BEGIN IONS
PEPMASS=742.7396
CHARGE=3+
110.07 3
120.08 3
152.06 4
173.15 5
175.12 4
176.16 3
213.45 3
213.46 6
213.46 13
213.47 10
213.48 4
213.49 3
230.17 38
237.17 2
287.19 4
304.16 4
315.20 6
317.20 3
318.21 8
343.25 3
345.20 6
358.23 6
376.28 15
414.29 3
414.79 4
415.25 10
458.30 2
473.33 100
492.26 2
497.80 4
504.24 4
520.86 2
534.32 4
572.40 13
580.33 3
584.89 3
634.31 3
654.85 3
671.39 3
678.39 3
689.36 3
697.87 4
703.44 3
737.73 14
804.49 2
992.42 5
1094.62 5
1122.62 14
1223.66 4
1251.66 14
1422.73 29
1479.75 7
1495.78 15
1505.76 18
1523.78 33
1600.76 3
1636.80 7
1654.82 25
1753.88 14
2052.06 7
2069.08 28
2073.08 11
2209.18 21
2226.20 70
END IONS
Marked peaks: 120.08 (immonium F), 230.17 (intact tag), 237.17 (y2++), 317.20 (a1), 345.20 (b1), 376.28 (y1), 473.33 (y2), 492.26 (b2), 572.40 (y3), 654.85 (b8++), 703.44 (y4), 804.49 (y5), 1094.62 (a6), 1122.62 (b6), 1223.66 (a7), 1251.66 (b7), 1422.73 (b9), 1495.78 (a10), 1505.76 (b10-H2O), 1523.78 (b10), 1636.80 (b11-H2O), 1654.82 (b11), 1753.88 (b12), 2226.20 (precursor)
Possible identities: {"[TMT6plex]-DFK[TMT6plex]GSEEGNTMVPK[TMT6plex]": "99%"}
Chemical formula: C89[13C]12H163N20[15N]3O30S | Theoretical neutral mass: 2225.1971 Da | Intensity explained: 65% | Bond coverage: 10 of 13 | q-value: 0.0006 | Species: Homo sapiens | Measured neutral mass: 2225.197 Da

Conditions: organism=Homo sapiens. Recorded for this sample: material: esophageal biopsy; multiplexed: Barrett's esophagus, paired adjacent normal and non-Barrett's control biopsies. Cleavage enzyme: trypsin. What were the spectra measured on? Q Exactive HF-X. The software merged each recognised isotope cluster into one peak at charge 1.